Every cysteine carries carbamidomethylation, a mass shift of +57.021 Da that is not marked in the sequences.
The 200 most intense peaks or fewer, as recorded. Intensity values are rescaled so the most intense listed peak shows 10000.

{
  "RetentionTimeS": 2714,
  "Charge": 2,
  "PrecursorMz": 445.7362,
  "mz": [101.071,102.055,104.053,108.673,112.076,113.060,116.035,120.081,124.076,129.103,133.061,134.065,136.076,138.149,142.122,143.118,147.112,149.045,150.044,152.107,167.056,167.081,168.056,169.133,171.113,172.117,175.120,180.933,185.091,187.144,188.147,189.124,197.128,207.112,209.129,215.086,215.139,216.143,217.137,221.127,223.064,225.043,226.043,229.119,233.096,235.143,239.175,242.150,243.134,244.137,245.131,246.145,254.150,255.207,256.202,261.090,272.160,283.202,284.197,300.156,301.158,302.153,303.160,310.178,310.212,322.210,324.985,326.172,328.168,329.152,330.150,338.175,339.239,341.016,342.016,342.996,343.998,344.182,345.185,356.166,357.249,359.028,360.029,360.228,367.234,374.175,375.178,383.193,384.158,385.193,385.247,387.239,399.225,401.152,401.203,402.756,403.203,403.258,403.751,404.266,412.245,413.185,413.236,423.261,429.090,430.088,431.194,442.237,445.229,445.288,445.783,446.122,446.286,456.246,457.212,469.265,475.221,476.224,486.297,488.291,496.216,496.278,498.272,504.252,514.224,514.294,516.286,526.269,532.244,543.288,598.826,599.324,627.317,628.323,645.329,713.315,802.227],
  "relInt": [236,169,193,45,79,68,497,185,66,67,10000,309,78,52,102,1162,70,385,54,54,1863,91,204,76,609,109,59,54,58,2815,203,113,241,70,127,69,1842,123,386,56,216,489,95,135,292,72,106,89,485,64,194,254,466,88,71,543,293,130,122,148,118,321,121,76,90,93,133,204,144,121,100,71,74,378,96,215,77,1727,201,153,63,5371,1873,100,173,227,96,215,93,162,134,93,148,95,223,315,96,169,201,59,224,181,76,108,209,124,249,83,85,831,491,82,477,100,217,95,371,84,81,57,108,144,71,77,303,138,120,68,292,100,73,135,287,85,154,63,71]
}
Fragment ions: 102.055 = E immonium, 104.053 = M immonium, 116.035 = y1-17, 133.061 = y1, 134.065 = y1 iso1, 143.118 = internal IG-28, 171.113 = internal IG, 172.117 = internal IG iso1, 187.144 = a2, 188.147 = a2 iso1, 197.128 = b2-18, 215.139 = b2, 216.143 = b2 iso1, 217.137 = internal MI-28, 229.119 = y2-17, 233.096 = internal EM-28, 243.134 = internal LE, 244.137 = internal LE iso1, 245.131 = internal MI, 246.145 = y2, 261.090 = internal EM, 284.197 = internal IGI, 302.153 = internal MIG, 303.160 = internal MIG iso1, 326.172 = b3-18, 344.182 = b3, 345.185 = b3 iso1, 356.166 = internal LEM-18, 374.175 = internal LEM, 375.178 = internal LEM iso1, 399.225 = y4-17, 431.194 = internal EMIG, 457.212 = b4-18, 475.221 = b4, 476.224 = b4 iso1, 627.317 = b6-18, 628.323 = b6-18 iso1, 645.329 = b6
Proposed sequence: TLEMIGIN (strong)
Mods: none | Molecular formula: C38H67N9O13S | Calculated mass: 889.4579 Da | Share of listed intensity explained: 53%

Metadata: For digestion, trypsin was used. Mass spectrometer Q Exactive HF, fragmentation HCD.